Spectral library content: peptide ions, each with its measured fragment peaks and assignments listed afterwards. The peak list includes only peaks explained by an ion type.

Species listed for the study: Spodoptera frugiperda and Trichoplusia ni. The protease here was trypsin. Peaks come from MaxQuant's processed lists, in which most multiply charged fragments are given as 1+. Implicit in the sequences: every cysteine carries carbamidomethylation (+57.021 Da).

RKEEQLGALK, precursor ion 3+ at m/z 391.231
129.103 76 y1-18
130.087 65 y1-17
147.113 80 y1
242.150 21 internal LGA
260.197 37 y2
331.236 14 y3
388.256 100 y4
396.235 40 b3-18
414.248 12 b3
501.339 34 y5
515.295 16 a4
525.279 43 b4-18
543.291 37 b4
671.346 60 b5
884.499 54 a8
895.465 20 b8-17
912.492 37 b8
1171.686 24 precursor
Chance of being right: 99%

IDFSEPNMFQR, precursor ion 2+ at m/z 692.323
120.081 20 F immonium
175.119 4 y1
201.124 4 a2
229.118 18 b2
695.335 3 y5
792.384 100 y6
921.431 11 y7
1008.459 39 y8
1155.526 17 y9
1270.557 18 y10
Chance of being right: 99%

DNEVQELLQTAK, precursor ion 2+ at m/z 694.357
129.102 8 y1-18
147.113 15 y1
230.077 54 b2
244.093 14 internal NE
319.198 21 y3
342.094 19 b3-17
359.120 68 b3
447.258 22 y4
458.191 15 b4
560.341 24 y5
673.428 28 y6
913.503 38 y8-17
930.527 100 y8
1029.592 57 y9
Chance of being right: 99%

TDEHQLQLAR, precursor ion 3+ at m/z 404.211
158.092 10 y1-17
175.119 52 y1
189.087 13 a2
217.082 16 b2
229.130 14 y2-17
246.156 37 y2
249.099 33 internal EH-18
266.126 22 internal HQ
267.108 28 internal EH
359.241 85 y3
364.126 11 internal DEH-18
377.155 14 internal EHQ-18
382.136 27 internal DEH
395.168 14 internal EHQ
470.274 47 y4-17
483.182 13 b4
487.299 71 y4
510.196 20 internal DEHQ
583.356 11 y5-17
593.227 12 b5-18
600.383 82 y5
611.243 25 b5
696.331 12 a6
711.417 52 y6-17
724.327 11 b6
728.443 100 y6
848.476 14 y7-17
865.501 57 y7
976.531 11 y8-18
1092.544 22 y9-17
1109.573 21 y9
Chance of being right: 99%

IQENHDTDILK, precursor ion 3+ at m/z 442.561
129.102 39 y1-18
130.086 37 y1-17
147.113 62 y1
242.187 5 y2-18
260.197 28 y2
373.281 14 y3
421.227 7 y7^2+
488.316 11 y4
589.362 7 y5
704.383 15 y6
935.393 6 b8-18
936.369 37 b8-17
953.386 26 b8
1049.454 9 b9-17
1066.514 28 y9-18
1194.559 100 y10-18
Chance of being right: 98%

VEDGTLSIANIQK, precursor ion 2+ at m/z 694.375
129.102 18 y1-18
130.086 12 y1-17
147.113 43 y1
201.123 94 a2
229.118 75 b2
388.253 17 y3
502.301 17 y4
573.337 43 y5
686.427 21 y6
773.451 100 y7
886.533 58 y8
1044.608 16 y10
1159.631 74 y11
Chance of being right: 99%